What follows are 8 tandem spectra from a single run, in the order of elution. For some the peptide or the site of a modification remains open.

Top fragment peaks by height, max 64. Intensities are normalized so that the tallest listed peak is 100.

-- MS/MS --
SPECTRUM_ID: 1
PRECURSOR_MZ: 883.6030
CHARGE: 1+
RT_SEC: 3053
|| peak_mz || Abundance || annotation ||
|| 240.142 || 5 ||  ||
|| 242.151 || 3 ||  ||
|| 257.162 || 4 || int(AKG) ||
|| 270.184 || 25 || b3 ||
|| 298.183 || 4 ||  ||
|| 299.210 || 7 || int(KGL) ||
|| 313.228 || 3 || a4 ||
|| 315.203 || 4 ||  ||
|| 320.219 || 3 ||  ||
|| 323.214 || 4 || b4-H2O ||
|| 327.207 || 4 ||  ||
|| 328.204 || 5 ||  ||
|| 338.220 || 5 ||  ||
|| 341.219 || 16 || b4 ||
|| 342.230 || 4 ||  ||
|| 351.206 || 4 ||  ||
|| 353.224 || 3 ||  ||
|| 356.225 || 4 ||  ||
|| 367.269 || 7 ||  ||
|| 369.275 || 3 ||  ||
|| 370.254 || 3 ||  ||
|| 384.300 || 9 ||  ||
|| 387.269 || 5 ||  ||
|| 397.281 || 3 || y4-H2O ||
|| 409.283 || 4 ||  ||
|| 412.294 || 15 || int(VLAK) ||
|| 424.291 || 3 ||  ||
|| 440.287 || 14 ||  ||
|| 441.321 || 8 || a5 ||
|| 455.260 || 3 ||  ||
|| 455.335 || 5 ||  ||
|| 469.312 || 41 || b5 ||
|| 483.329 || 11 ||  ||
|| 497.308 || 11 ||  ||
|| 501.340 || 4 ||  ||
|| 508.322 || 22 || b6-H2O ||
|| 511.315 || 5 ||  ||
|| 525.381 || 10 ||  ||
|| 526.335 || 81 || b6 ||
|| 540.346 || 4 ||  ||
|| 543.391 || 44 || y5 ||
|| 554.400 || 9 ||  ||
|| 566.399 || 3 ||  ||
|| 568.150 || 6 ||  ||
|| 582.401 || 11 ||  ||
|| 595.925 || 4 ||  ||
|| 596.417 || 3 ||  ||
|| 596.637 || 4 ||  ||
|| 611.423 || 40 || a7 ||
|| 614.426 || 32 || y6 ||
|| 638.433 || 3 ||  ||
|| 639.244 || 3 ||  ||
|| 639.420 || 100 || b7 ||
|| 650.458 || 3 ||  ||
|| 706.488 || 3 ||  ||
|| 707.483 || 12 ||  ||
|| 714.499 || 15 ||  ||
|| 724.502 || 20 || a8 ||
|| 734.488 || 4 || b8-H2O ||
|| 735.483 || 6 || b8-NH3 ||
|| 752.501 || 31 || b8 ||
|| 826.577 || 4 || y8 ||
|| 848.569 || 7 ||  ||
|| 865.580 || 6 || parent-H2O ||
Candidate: GVLAKGLLL (weak, 55%) / GLVAKGLLL (very weak, 25%) / GLVAKGLLI (very weak, 5%)

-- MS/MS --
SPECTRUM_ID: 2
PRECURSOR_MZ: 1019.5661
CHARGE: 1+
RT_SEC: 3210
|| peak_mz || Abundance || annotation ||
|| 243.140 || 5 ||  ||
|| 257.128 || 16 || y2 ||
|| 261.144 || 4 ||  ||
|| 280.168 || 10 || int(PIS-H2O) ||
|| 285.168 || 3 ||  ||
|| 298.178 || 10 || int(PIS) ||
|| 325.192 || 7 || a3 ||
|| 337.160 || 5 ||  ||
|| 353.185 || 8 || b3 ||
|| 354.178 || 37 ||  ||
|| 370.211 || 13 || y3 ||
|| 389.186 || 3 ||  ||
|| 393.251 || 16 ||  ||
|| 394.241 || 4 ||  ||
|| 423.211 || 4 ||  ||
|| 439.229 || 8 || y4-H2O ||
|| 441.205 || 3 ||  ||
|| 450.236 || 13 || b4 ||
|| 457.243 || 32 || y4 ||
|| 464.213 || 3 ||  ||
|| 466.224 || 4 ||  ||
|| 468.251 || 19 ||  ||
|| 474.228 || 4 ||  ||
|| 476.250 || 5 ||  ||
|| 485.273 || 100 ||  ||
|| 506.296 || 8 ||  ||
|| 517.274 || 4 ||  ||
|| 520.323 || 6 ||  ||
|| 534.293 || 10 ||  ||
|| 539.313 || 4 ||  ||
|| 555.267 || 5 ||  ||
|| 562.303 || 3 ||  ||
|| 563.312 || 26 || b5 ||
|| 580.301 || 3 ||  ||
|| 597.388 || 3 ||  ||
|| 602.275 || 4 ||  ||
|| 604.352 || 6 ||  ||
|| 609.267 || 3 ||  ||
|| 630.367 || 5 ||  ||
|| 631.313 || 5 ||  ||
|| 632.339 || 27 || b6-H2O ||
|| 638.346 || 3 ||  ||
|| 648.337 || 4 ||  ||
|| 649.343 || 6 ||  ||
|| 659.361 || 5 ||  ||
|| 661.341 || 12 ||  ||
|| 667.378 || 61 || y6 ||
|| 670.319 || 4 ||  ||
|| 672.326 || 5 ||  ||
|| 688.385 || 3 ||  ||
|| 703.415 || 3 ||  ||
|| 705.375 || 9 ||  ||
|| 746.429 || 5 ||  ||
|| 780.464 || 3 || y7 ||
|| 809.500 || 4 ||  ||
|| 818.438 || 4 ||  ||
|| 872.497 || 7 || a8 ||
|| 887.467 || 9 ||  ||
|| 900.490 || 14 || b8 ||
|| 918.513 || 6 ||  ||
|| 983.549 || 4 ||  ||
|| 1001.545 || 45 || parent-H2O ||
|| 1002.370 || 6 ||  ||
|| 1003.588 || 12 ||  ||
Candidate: (-17.03)-QQIPISLHT (strong, 95%)

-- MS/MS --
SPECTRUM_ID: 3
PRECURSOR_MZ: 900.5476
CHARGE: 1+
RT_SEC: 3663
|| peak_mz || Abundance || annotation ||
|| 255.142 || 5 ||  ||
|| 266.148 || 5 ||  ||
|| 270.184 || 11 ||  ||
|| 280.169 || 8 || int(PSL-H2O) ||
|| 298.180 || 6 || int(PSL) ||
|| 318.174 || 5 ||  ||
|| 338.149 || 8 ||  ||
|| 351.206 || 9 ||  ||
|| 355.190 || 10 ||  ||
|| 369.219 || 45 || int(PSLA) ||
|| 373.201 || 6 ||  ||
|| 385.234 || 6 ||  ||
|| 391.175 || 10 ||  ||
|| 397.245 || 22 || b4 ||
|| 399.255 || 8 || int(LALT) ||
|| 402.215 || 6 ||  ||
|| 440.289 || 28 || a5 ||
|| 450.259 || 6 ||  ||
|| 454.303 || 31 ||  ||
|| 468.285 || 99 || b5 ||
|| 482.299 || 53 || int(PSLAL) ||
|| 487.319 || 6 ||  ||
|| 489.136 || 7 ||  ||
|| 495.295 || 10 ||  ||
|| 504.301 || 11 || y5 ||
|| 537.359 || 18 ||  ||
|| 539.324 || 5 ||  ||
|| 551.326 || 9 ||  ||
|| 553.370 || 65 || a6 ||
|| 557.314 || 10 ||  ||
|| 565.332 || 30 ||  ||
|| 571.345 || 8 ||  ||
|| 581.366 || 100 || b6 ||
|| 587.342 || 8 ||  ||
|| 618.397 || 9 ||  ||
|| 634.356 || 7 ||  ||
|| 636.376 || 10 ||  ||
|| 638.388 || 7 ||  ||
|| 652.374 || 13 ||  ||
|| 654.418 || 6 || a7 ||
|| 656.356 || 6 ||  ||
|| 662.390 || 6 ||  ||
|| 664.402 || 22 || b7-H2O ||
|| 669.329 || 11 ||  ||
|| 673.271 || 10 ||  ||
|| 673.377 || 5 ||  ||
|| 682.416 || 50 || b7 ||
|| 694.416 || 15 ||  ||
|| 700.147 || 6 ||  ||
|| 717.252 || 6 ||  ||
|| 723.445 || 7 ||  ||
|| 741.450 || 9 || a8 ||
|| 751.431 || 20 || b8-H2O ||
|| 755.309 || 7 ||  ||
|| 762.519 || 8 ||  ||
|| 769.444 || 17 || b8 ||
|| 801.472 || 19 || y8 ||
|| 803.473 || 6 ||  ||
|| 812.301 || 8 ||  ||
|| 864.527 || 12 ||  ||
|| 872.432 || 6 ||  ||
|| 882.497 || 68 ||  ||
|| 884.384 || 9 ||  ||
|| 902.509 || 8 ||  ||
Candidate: VPSLALTSL (strong, 95%)

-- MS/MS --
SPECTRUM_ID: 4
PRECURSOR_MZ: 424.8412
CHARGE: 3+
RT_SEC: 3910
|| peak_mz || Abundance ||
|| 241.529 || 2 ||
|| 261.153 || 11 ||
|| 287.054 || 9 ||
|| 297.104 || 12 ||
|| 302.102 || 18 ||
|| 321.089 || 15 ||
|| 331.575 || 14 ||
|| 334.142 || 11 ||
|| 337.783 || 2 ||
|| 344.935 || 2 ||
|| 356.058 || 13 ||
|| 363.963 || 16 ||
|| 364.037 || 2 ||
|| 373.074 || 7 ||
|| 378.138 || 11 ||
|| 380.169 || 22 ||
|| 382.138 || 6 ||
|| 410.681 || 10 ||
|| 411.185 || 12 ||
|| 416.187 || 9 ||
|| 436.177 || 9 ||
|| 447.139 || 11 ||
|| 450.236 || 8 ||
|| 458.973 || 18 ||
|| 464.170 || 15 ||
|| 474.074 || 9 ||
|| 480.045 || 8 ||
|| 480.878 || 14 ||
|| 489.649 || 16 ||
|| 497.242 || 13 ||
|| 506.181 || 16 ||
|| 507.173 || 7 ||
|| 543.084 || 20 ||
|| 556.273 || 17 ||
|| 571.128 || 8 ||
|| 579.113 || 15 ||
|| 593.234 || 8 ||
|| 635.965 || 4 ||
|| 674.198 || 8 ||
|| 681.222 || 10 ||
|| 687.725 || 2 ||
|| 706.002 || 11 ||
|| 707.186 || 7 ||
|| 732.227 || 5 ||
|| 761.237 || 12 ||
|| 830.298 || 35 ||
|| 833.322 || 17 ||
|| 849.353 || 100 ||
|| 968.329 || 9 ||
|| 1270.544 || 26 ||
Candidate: no confident match

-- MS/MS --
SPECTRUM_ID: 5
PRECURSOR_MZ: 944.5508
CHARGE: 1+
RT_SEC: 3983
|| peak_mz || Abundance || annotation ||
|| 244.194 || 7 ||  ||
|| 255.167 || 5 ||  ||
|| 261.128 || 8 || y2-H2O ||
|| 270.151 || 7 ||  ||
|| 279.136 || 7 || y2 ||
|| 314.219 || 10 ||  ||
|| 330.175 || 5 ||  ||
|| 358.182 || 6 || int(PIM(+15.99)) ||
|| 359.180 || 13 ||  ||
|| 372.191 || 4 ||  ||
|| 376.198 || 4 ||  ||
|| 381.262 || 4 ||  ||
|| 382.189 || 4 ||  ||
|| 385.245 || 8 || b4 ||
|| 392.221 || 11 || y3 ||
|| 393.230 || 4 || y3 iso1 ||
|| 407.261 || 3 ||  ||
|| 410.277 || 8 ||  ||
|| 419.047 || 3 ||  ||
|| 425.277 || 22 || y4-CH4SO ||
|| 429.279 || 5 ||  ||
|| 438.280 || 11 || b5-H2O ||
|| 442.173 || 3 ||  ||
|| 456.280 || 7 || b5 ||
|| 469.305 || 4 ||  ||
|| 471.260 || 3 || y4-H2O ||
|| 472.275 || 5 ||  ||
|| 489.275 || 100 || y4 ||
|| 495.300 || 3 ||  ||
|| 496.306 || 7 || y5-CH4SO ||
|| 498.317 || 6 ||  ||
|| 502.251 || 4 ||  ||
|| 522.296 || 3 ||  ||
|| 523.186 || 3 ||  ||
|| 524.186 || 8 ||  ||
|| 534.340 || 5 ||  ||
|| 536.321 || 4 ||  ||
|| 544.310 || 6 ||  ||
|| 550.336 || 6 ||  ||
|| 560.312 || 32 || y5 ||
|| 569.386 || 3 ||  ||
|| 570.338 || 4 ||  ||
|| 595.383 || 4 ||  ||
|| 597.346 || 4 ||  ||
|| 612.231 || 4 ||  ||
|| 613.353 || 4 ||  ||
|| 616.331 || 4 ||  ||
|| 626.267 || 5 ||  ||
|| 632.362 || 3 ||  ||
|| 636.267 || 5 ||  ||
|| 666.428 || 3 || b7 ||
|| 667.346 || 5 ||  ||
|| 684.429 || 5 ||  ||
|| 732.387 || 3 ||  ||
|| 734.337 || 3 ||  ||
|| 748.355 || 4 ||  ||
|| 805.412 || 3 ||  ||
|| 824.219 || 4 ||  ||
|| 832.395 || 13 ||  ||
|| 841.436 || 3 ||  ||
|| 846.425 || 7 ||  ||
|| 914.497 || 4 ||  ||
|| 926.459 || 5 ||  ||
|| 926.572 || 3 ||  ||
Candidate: SLLAAPIM(+15.99)L (moderate, 75%) / TVLAAPLLM(+15.99) (very weak, 15%)

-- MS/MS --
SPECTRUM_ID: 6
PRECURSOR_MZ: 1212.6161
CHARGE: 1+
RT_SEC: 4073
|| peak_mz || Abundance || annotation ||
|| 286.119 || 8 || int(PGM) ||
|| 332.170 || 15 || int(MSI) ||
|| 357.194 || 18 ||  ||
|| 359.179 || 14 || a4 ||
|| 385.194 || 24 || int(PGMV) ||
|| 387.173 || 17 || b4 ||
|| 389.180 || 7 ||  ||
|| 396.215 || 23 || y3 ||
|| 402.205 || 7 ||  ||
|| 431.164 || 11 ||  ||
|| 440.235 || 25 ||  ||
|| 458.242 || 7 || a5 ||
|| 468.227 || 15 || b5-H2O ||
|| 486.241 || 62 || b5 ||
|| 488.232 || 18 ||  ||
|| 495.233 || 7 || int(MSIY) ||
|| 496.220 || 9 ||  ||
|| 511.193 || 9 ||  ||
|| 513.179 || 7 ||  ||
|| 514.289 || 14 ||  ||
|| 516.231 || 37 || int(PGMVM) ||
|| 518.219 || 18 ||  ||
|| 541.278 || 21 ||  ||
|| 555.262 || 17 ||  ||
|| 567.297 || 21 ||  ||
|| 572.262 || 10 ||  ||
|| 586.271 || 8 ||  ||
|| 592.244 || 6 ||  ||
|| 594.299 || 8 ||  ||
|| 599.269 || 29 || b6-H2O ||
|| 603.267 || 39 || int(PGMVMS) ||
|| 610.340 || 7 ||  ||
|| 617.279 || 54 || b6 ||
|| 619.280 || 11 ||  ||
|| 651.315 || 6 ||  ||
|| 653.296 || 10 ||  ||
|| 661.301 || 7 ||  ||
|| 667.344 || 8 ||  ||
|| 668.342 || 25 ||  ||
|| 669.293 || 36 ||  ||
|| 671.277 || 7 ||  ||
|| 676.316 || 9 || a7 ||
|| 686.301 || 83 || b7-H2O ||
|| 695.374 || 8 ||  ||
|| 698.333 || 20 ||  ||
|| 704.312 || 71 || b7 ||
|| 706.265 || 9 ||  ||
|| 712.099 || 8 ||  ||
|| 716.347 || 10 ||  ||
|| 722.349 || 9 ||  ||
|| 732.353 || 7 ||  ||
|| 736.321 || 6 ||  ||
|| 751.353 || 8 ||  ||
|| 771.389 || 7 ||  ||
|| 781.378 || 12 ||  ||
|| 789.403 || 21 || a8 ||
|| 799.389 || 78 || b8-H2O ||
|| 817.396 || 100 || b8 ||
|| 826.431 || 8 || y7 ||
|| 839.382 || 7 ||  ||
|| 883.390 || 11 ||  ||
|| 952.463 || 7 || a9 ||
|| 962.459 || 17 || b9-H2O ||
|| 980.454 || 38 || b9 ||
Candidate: TPGMVMSIYTL (strong, 95%)

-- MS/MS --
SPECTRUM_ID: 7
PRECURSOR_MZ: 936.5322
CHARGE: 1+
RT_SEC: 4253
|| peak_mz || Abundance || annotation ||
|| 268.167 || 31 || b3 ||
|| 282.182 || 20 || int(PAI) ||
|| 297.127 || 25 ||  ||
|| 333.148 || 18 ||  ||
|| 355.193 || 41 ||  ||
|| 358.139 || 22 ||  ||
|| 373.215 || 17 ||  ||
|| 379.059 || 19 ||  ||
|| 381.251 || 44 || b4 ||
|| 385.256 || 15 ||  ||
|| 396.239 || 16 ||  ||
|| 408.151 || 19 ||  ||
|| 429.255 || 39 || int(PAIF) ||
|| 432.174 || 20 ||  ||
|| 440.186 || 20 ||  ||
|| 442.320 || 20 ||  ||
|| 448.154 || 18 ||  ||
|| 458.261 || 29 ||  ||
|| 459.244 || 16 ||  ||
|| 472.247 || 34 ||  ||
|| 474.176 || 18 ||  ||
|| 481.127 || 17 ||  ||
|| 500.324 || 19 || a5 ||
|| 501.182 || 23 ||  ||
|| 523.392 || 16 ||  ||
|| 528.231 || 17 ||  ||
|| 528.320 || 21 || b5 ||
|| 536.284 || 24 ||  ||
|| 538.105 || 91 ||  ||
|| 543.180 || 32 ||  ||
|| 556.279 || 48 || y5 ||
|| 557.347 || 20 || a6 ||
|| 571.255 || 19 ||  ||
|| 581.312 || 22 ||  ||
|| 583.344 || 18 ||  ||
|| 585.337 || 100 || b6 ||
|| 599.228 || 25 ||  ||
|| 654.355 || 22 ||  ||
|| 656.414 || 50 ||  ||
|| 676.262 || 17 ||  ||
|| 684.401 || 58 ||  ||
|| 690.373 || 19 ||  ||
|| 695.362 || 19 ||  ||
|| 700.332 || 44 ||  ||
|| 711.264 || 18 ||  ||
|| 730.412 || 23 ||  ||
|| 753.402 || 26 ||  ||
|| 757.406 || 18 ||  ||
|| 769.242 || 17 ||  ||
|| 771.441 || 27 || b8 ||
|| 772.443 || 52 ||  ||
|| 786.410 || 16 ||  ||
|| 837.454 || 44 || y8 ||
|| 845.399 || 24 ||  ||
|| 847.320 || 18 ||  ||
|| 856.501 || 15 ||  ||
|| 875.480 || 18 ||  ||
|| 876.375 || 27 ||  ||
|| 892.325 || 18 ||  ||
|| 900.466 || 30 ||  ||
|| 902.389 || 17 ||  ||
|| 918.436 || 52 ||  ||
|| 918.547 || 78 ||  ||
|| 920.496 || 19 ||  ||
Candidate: VPAIFGVSF (strong, 95%)

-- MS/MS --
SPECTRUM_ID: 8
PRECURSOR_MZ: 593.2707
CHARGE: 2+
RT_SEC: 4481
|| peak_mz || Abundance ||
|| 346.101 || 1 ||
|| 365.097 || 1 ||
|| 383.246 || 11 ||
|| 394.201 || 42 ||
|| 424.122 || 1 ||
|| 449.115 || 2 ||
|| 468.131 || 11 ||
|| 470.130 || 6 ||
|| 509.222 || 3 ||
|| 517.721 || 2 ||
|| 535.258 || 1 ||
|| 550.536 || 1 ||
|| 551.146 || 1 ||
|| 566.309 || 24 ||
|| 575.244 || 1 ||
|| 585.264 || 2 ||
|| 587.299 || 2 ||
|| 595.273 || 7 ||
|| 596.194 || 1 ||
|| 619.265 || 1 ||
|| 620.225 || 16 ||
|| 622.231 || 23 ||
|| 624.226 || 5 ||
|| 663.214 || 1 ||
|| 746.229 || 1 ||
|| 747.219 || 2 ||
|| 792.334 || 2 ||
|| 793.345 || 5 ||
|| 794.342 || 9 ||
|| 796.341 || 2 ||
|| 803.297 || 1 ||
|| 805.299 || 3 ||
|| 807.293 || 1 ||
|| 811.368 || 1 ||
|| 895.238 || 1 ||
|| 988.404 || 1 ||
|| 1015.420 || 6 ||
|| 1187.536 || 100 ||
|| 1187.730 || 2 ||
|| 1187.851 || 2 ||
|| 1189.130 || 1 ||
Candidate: no reliable match

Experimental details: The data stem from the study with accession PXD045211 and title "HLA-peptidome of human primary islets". Species of origin: Homo sapiens. Islets lysed by bead beating in IGEPAL buffer; HLA-I complexes immunoprecipitated with W6/32 beads, peptides acid-eluted, 5 kDa filtered, C18 cleaned; nanoElute Aurora C18 60 min gradient on timsTOF SCP, DDA-PASEF. Sample conditions: material: pancreatic islets; clinical group: non-diabetic donor; treatment: none (untreated); extract: HLA class I-bound peptides (W6/32 immunoprecipitation). Which protease was used? None; the peptides were measured undigested. Run on timsTOF SCP.